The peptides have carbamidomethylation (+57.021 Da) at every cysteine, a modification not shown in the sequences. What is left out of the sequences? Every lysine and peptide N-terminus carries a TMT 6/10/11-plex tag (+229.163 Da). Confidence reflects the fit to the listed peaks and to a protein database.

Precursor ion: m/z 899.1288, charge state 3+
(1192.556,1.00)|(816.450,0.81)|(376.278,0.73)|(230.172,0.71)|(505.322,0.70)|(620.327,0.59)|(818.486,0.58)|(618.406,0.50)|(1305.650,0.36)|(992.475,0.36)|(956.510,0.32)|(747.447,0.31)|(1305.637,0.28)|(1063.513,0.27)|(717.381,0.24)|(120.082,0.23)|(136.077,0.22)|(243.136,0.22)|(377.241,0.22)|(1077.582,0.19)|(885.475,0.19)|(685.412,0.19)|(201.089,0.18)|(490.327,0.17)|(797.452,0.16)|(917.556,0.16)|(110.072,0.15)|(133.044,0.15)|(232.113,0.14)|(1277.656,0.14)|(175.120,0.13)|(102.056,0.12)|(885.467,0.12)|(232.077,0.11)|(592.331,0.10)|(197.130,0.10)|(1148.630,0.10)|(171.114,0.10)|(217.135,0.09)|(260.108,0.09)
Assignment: FNEP[Oxidation]VCAELLEACVAELEK
Confidence: 30%
Other candidates: none close
Precursor neutral mass: 2694.365 Da
Explained peaks:
376.278 y1
505.322 y2
618.406 y3
747.447 y4
818.486 y5
917.556 y6
1077.582 y7
1148.630 y8
1277.656 y9
377.241 b1
620.327 b3
992.475 b6
1063.513 b7
1192.556 b8
1305.637 b9
592.331 a3
171.114 internal VA
201.089 internal AE
232.077 internal CA
232.113 internal VC-CO
243.136 internal EL
260.108 internal VC
102.056 Imm-E
120.082 Imm-F
133.044 Imm-C(cam)
230.172 intact tag

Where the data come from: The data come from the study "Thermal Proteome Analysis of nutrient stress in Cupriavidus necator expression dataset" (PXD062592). Organism(s): Cupriavidus necator H16. Conditions of this sample: strain: H16; material: cells. Enzymatic digestion was performed using trypsin. The instrument used was Q Exactive. Note that fragments of known charge are reported as if singly charged.